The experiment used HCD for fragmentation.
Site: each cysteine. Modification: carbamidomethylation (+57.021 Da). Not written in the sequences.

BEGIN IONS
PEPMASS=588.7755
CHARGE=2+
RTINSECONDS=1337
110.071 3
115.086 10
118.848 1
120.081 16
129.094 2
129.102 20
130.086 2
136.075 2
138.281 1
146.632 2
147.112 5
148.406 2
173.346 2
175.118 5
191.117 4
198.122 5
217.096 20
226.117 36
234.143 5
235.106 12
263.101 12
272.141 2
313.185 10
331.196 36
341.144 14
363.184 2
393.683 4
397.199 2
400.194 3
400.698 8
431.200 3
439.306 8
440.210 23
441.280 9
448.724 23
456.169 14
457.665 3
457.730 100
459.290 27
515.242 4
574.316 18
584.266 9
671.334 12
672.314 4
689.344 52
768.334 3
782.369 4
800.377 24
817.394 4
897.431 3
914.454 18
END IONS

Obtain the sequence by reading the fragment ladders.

The precursor ion (m/z 588.7755, charge 2+) has a neutral mass of 1175.536 Da.

y series, reading in from the C-terminus, initial value water plus a proton (19.018):
y1 147.112: +128.094 = K
y2 234.143: +87.031 = S
y3 331.196: +97.053 = P
y4 459.290: +128.094 = K
y5 574.316: +115.026 = D
y6 689.344: +115.028 = tentatively D
y7 817.394: +128.050 = Q
y8 914.454: +97.060 = P
From the last y ion to the intact peptide (MH+): 262.09 = perhaps D + F, or M + M (order unknown)

These singly charged ions give only part of the sequence: [gap 262.09]PQ[gap 115.028]DKPSK.

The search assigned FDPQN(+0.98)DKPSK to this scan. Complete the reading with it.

FD accounts for the 262.09 gap (calc. 262.095).
N(+0.98) accounts for the 115.028 gap (calc. 115.027).
Whole peptide: calculated 1175.546 Da, measured 1175.536.

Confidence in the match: very strong
Matched peaks: y1 +K (147.11); y2 +S (234.14); y3 +P (331.20); y4 +K (459.29); y5 +D (574.32); y6 +N(+0.98) (689.34); y7 +Q (817.39); y8 +P (914.45); y8++ (457.73); y9++ +D (515.24); b2 +FD (263.10); y1-H2O (129.10); y1-NH3 (130.09); y3-H2O (313.19); y4-H2O (441.28); y6-H2O (671.33); y6-NH3 (672.31); y7-NH3 (800.38); y7-H2O++ (400.19); y8-NH3 (897.43); y8-H2O++ (448.72); a2 (235.11); int(PQ-CO) (198.12); int(PQ) (226.12); int(DPQ) (341.14); int(DPQN(+0.98)) (456.17); int(PQN(+0.98)DK) (584.27); imm. F (120.08)